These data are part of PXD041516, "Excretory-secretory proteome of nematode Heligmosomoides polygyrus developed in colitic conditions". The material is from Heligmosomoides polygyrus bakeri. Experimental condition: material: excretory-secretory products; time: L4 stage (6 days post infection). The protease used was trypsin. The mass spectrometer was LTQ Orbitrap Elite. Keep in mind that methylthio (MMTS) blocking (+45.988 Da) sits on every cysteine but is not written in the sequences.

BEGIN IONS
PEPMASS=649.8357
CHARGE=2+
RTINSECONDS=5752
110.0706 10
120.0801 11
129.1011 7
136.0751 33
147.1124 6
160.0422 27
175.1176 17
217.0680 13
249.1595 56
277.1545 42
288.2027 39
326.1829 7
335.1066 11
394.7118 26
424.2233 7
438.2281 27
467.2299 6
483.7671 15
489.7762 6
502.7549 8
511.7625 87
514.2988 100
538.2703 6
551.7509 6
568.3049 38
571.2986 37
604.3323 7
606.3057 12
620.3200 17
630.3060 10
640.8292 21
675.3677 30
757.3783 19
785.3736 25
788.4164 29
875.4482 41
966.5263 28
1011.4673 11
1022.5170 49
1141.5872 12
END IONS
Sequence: YLFSHHPELR
Confidence: 99%
Formula: C61H87N17O15
Error: +0.1 ppm
Intensity explained: 74%
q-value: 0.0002
Neutral mass: 1297.657 Da
Cleavage: one end was not made by the enzyme
Residues the ladder does not order: P7-E8
What each peak is:
110.0706: imm. H
120.0801: imm. F
136.0751: imm. Y
175.1176: y1
249.1595: a2
277.1545: b2
288.2027: y2
326.1829: y5++
394.7118: y6++
424.2233: b3
438.2281: y7++
502.7549: y8-H2O++
511.7625: y8++
514.2988: y4
568.3049: y9++
630.3060: b5-H2O
640.8292: prec-H2O++
757.3783: a6
785.3736: b6
788.4164: y6
875.4482: y7
1011.4673: b8
1022.5170: y8